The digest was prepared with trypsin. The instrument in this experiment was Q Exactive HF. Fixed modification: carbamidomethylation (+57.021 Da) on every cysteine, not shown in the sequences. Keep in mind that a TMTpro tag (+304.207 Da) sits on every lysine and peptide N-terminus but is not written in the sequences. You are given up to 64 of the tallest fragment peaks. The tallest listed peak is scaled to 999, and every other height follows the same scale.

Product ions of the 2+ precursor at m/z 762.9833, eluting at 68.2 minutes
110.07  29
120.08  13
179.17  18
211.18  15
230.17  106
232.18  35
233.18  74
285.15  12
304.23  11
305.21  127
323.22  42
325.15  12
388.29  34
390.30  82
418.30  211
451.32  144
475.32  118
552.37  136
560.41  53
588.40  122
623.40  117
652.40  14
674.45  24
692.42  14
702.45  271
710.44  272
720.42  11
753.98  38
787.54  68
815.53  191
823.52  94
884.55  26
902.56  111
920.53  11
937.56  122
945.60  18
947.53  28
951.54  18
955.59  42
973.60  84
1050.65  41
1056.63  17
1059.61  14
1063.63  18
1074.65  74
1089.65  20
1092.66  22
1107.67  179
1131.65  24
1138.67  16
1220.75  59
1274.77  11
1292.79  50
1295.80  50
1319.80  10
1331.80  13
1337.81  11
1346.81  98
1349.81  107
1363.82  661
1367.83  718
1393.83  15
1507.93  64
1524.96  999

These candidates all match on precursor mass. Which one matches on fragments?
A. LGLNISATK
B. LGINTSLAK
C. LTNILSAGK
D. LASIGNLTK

A, sequence LGLNISATK. Compare the matched b and y ions: 16 for A, 10 for B, 4 for C and 6 for D.

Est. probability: 99%
Marked peaks:
- precursor, 1524.96
- y4, 710.44
- b4, 702.45
- b1, 418.30
- b5, 815.53
- y8, 1107.67
- y1, 451.32
- y2, 552.37
- tag ion, 305.21
- b3, 588.40
- y6, 937.56
- b2, 475.32
- y3, 623.40
- b6, 902.56
- y5, 823.52
- b7, 973.60
- a1, 390.30
- b8, 1074.65
- a5, 787.54
- a3, 560.41
- b7-H2O, 955.59
- y7, 1050.65
- precursor-H2O^2, 753.98
- b6-H2O, 884.55
- a4, 674.45
- y8-H2O, 1089.65
- a7, 945.60
- b8-H2O, 1056.63
- y4-H2O, 692.42
- internal GLN, 285.15
- y6-NH3, 920.53